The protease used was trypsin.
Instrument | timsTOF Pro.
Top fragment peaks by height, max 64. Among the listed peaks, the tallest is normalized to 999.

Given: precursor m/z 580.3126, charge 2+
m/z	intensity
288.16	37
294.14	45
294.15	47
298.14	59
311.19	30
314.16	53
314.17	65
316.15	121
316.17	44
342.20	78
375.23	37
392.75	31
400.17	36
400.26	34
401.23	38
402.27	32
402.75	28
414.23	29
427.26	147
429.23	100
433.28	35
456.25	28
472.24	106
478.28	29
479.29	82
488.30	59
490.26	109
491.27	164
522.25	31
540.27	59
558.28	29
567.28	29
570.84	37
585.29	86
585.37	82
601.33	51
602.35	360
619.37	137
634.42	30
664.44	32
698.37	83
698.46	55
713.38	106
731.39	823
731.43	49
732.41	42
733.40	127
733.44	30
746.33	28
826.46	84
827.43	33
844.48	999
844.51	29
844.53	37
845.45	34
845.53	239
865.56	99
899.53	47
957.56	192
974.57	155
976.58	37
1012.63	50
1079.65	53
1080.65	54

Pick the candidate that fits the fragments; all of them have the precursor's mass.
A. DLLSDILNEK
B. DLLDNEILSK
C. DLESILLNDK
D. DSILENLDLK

Option D. The counts of b and y ions that match are 3 for A, 1 for B, 2 for C and 10 for D.

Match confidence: confident
Peak labels: 375.23 (y3), 488.30 (y4), 602.35 (y5), 731.39 (y6), 844.48 (y7), 957.56 (y8), 479.29 (y8 2+), 316.15 (b3), 429.23 (b4), 558.28 (b5), 713.38 (y6-H2O), 826.46 (y7-H2O), 414.23 (y7-NH3 2+), 298.14 (b3-H2O), 540.27 (b5-H2O), 288.16 (a3), 342.20 (internal LDL), 456.25 (internal NLDL)